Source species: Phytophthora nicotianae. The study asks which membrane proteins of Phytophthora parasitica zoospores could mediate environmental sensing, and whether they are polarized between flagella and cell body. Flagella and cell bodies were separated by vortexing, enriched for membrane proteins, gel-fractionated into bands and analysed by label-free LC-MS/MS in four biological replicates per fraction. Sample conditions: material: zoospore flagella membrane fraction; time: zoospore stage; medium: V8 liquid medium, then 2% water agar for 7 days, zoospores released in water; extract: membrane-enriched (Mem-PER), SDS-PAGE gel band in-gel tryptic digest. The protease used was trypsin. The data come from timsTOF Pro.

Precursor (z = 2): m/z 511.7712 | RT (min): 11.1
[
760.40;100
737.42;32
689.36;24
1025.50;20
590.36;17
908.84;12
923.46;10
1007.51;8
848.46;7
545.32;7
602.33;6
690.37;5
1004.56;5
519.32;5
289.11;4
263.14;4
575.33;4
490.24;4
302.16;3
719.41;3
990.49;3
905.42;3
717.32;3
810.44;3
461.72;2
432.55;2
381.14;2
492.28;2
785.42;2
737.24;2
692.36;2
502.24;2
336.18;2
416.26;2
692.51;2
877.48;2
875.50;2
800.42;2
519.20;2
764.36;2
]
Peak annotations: 416.26 y4 | 602.33 y6 +GE | 689.36 y7 +S | 760.40 y8 +A | 923.46 y9 +Y | 263.14 b2 +VY | 336.18 y7-H2O^2+
Match: VYASGEALGR, probability 0.99
PTMs: none
Mass error: +8.4 ppm
Bonds covered: 5 of 9